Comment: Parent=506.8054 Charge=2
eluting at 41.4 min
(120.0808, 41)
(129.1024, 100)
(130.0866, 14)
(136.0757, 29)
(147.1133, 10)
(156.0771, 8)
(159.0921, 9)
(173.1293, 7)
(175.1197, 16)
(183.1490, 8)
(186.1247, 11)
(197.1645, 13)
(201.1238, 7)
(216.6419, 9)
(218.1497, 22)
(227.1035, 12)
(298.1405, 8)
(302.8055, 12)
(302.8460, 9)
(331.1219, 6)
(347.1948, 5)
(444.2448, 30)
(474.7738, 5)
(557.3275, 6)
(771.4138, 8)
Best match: KIVDIPEAK (secure)
PTMs: none; Chemical formula: C46H81N11O14; Monoisotopic mass: 1011.5964 Da; Error: -0.2 ppm; Backbone bonds with an ion: 6 of 8; Observed mass: 1011.596 Da; Residues the ladder does not order: K1-I2, V3-D4
Assigned peaks:
(120.0808, 41) (?)
(129.1024, 100) (y1-H2O+)
(130.0866, 14) (y1-NH3+)
(136.0757, 29) (?)
(147.1133, 10) (y1+)
(156.0771, 8) (?)
(159.0921, 9) (?)
(173.1293, 7) (?)
(175.1197, 16) (?)
(183.1490, 8) (?)
(186.1247, 11) (?)
(197.1645, 13) (?)
(201.1238, 7) (y2-NH3+)
(216.6419, 9) (?)
(218.1497, 22) (y2+)
(227.1035, 12) (?)
(298.1405, 8) (PEA internal)
(302.8055, 12) (?)
(302.8460, 9) (?)
(331.1219, 6) (?)
(347.1948, 5) (y3+)
(444.2448, 30) (y4+)
(474.7738, 5) (?)
(557.3275, 6) (y5+)
(771.4138, 8) (y7+)

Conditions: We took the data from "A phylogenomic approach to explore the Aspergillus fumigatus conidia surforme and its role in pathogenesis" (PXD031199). Conditions of this sample: material: conidial surface peptides (trypsin shaving); medium: potato dextrose agar. Proteolytic enzyme: trypsin. Analysis was carried out on Q Exactive HF.